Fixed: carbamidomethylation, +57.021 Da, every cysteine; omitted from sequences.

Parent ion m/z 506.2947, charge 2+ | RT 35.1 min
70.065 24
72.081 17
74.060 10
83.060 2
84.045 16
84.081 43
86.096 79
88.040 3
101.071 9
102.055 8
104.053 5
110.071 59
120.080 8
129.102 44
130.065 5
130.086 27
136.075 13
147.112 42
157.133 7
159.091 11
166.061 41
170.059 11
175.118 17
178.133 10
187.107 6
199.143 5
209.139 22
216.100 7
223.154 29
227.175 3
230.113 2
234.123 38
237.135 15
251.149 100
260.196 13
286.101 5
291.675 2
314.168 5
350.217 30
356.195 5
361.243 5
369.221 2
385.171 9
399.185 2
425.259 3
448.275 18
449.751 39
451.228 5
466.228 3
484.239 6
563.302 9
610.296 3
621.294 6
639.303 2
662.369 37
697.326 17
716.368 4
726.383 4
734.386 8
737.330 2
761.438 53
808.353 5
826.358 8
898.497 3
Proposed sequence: LHVVDSTIK
Confidence: 0.99
Mods: none
Molecular formula: C45H78N12O14
Precursor mass error: -1.2 ppm
Matched intensity: 69%
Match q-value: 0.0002
Species: Mytilus edulis
Measured neutral mass: 1010.575 Da
Residues the ladder does not order: none
Explained peaks:
70.065 24 ?
72.081 17 immonium V
74.060 10 immonium T
83.060 2 ?
84.045 16 ?
84.081 43 immonium K-NH3
86.096 79 immonium L/I
88.040 3 immonium D
101.071 9 ?
102.055 8 ?
104.053 5 ?
110.071 59 immonium H
120.080 8 ?
129.102 44 y1-H2O
130.065 5 ?
130.086 27 y1-NH3
136.075 13 ?
147.112 42 y1
157.133 7 ?
159.091 11 ?
166.061 41 ?
170.059 11 ?
175.118 17 ?
178.133 10 ?
187.107 6 ?
199.143 5 int. VV
209.139 22 int. HV-CO
216.100 7 ?
223.154 29 a2
227.175 3 ?
230.113 2 ?
234.123 38 ?
237.135 15 int. HV
251.149 100 b2
260.196 13 y2
286.101 5 ?
291.675 2 ?
314.168 5 int. VVD
350.217 30 b3
356.195 5 ?
361.243 5 y3
369.221 2 ?
385.171 9 ?
399.185 2 ?
425.259 3 ?
448.275 18 y4
449.751 39 y8^2+
451.228 5 int. HVVD
466.228 3 ?
484.239 6 ?
563.302 9 y5
610.296 3 ?
621.294 6 ?
639.303 2 ?
662.369 37 y6
697.326 17 ?
716.368 4 ?
726.383 4 ?
734.386 8 b7-H2O
737.330 2 ?
761.438 53 y7
808.353 5 ?
826.358 8 ?
898.497 3 y8

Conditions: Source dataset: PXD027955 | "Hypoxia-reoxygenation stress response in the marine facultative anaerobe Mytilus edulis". In terms of species, the sample is from Mytilus edulis. Conditions of this sample: material: digestive gland mitochondria; extract: phosphoprotein enrichment; treatment: hypoxia-reoxygenation (10 min anoxia, 15 min reoxygenation). Cleaved with trypsin. Analysis was carried out on Q Exactive.